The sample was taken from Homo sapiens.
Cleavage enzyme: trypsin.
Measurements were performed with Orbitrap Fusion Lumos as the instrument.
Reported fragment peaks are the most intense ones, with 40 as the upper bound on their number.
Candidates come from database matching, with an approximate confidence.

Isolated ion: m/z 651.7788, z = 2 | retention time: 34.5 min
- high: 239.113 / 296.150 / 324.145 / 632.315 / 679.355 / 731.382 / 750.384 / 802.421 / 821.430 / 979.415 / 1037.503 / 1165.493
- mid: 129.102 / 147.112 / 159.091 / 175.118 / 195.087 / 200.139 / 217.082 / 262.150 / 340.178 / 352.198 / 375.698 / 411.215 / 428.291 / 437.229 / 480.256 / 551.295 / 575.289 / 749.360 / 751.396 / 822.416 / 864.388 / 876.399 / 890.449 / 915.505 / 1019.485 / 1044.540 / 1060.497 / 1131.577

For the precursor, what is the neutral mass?
The m/z less the proton mass (1.00728), all multiplied by 2, is 1301.543 Da.

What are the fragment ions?
m/z 175.118: y1
m/z 262.150: y2
m/z 749.360: y6
m/z 864.388: y7
m/z 979.415: y8
m/z 1165.493: y9
m/z 324.145: b2
m/z 296.150: a2
m/z 159.091: Imm-W

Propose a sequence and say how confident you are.
#1 HWDDVVC[Carbamidomethyl]ESR (almost certain, 99%)

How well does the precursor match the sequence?
The calculated m/z equals 651.7802; accordingly, the error equals -2.2 ppm.